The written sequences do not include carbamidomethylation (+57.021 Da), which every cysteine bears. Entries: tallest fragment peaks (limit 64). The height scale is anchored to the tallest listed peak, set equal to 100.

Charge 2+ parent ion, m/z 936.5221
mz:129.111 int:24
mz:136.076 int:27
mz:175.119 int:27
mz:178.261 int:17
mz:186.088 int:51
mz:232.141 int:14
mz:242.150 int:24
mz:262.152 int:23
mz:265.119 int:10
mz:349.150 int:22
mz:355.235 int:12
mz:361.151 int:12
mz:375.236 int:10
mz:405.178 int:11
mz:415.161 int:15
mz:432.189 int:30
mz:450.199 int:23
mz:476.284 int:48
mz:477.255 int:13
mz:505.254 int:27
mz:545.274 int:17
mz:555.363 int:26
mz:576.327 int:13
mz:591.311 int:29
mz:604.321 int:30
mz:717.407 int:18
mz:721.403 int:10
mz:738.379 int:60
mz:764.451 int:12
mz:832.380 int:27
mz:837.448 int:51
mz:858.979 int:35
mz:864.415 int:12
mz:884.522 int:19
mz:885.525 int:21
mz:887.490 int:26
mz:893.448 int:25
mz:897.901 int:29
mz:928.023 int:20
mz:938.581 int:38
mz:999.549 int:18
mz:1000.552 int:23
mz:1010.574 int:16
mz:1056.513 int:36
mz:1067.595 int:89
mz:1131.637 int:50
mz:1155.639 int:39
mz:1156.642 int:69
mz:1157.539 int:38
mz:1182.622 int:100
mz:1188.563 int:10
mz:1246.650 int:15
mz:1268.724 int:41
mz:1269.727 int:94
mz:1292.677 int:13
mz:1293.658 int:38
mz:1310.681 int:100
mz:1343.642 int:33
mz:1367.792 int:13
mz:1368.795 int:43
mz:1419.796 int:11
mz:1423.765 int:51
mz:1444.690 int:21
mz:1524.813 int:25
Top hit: VGPGGHVLGVDISEPLIGR (strong, 90%)
Calculated mass: 1871.0265 Da | Error: +1.7 ppm | Matched intensity: 16% | Bond coverage: 8 of 18 | Residues whose order the peaks leave open: V1-H6, G9-V10, I12-E14, P15-I17
Identified fragments:
175.12  y1
232.14  y2
477.26  a6
505.25  b6
555.36  y5
576.33  a7
604.32  b7
717.41  b8
884.52  y8
885.53  y8 M+1
999.55  y9
1155.64  y11
1268.72  y12
1367.79  y13

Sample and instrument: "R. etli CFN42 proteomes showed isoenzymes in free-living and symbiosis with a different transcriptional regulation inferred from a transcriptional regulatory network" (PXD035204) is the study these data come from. Organism(s): Rhizobium etli CFN 42. Protease: trypsin. MS2 spectra: HCD, acquired on LTQ.